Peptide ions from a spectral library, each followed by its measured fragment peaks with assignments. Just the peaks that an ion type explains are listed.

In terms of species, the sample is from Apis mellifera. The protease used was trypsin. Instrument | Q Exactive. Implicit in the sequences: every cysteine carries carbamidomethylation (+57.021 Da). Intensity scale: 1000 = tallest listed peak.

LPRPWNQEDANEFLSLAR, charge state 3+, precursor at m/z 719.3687
120.081 (1000) (imm(F))
706.423 (861) (y6)
559.357 (517) (y5)
1135.555 (500) (y10)
446.272 (479) (y4)
764.419 (446) (b6)
835.463 (410) (y7)
949.512 (375) (y8)
1020.537 (370) (y9)
175.119 (298) (y1)
817.452 (167) (y7-H2O)
254.162 (165) (internal PR)
159.091 (124) (imm(W))
183.149 (119) (a2)
650.373 (115) (b5)
367.245 (114) (b3)
201.123 (89) (internal LS)
246.155 (89) (y2)
173.128 (87) (internal LS-CO)
932.476 (65) (y8-NH3)
892.477 (65) (b7)
1119.513 (62) (b9-NH3)
1207.596 (57) (b10)
622.381 (50) (a5)
359.239 (48) (y3)
1022.006 (47) (y17++)
244.093 (47) (internal NE)
349.232 (45) (b3-H2O)
568.777 (43) (b9++)
382.712 (40) (b6++)
624.297 (40) (y11-NH3++)
446.742 (40) (b7++)
391.159 (39) (internal NEF)
211.144 (37) (b2)
725.836 (35) (b12++)
604.297 (33) (b10++)
Match confidence: almost certain

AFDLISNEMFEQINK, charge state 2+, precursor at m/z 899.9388
334.140 (1000) (b3)
1239.562 (392) (y10)
120.081 (367) (imm(F))
419.229 (190) (a4)
261.156 (170) (y2)
447.223 (159) (b4)
191.118 (151) (a2)
129.102 (150) (y1-H2O)
1352.626 (101) (y11)
631.342 (82) (y5)
219.114 (81) (b2)
263.103 (73) (internal FD)
778.407 (61) (y6)
147.113 (58) (y1)
1222.550 (57) (y10-NH3)
502.303 (52) (y4)
201.123 (51) (internal IS)
374.243 (51) (y3)
227.176 (47) (internal LI)
484.288 (41) (y4-H2O)
130.086 (41) (y1-NH3)
277.118 (40) (internal FE)
331.123 (38) (internal SNE)
Match confidence: almost certain

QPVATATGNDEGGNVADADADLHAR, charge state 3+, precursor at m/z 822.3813
1054.490 (1000) (y10)
983.453 (672) (y9)
868.427 (450) (y8)
496.298 (331) (y4)
682.363 (317) (y6)
797.391 (236) (y7)
1153.554 (178) (y11)
937.434 (142) (b10-H2O)
171.113 (137) (internal VA)
1381.650 (129) (y14)
383.215 (108) (y3)
611.325 (97) (y5)
1294.566 (92) (b14-H2O)
379.197 (92) (b4-NH3)
480.244 (91) (b5-NH3)
300.155 (86) (internal ADL)
246.155 (83) (y2)
1180.513 (80) (b13-H2O)
1393.634 (78) (b15-H2O)
143.118 (71) (internal VA-CO)
1295.550 (68) (b14-NH3)
308.161 (67) (b3-NH3)
550.296 (66) (b6-H2O)
175.118 (65) (y1)
254.149 (65) (internal VAT-H2O)
1267.597 (62) (y12)
1066.487 (57) (b11-H2O)
651.347 (57) (b7-H2O)
272.161 (55) (internal VAT)
1324.616 (49) (y13)
479.262 (49) (b5-H2O)
226.119 (44) (b2)
229.093 (41) (internal GGN)
378.214 (40) (b4-H2O)
209.090 (38) (b2-NH3)
173.092 (37) (internal AT)
1036.473 (36) (y10-H2O)
965.443 (34) (y9-H2O)
388.146 (33) (internal TGND)
172.072 (33) (internal GN)
976.423 (32) (y20-NH3++)
325.186 (31) (b3)
966.429 (31) (y9-NH3)
208.108 (31) (b2-H2O)
187.071 (30) (internal EG)
652.333 (29) (b7-NH3)
245.077 (28) (internal DE)
527.748 (28) (y10++)
Match confidence: almost certain

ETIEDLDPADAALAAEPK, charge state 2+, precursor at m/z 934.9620
1053.558 (1000) (y11)
1168.563 (431) (y12)
326.171 (345) (b3-H2O)
244.165 (304) (y2)
213.087 (244) (b2-H2O)
358.160 (118) (internal IED)
770.444 (117) (y8)
284.125 (102) (internal DPA)
245.076 (90) (internal ED)
515.284 (86) (y5)
699.405 (78) (y7)
129.102 (75) (y1-H2O)
683.317 (70) (b6-H2O)
444.249 (68) (y4)
570.239 (66) (b5-H2O)
147.112 (63) (y1)
243.132 (57) (internal IE)
231.096 (53) (b2)
Match confidence: almost certain

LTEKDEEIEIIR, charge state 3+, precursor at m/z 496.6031
175.119 (1000) (y1)
530.327 (876) (y4)
1016.534 (597) (y8)
643.408 (452) (y5)
215.139 (368) (b2)
401.284 (304) (y3)
187.144 (287) (a2)
512.317 (257) (y4-H2O)
288.203 (253) (y2)
197.128 (203) (b2-H2O)
158.092 (182) (y1-NH3)
772.459 (134) (y6)
901.485 (131) (y7)
513.295 (91) (y4-NH3)
572.810 (85) (y9++)
271.176 (76) (y2-NH3)
326.172 (72) (b3-H2O)
Match confidence: almost certain

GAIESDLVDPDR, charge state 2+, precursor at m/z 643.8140
387.198 (1000) (y3)
916.435 (386) (y8)
1045.480 (280) (y9)
175.119 (273) (y1)
714.376 (204) (y6)
502.224 (145) (y4)
242.150 (120) (b3)
829.397 (108) (y7)
601.294 (98) (y5)
1027.464 (77) (y9-H2O)
370.173 (72) (y3-NH3)
129.066 (49) (b2)
485.203 (18) (y4-NH3)
330.165 (15) (internal IES)
427.184 (14) (internal VDPD)
573.253 (14) (b6)
Match confidence: almost certain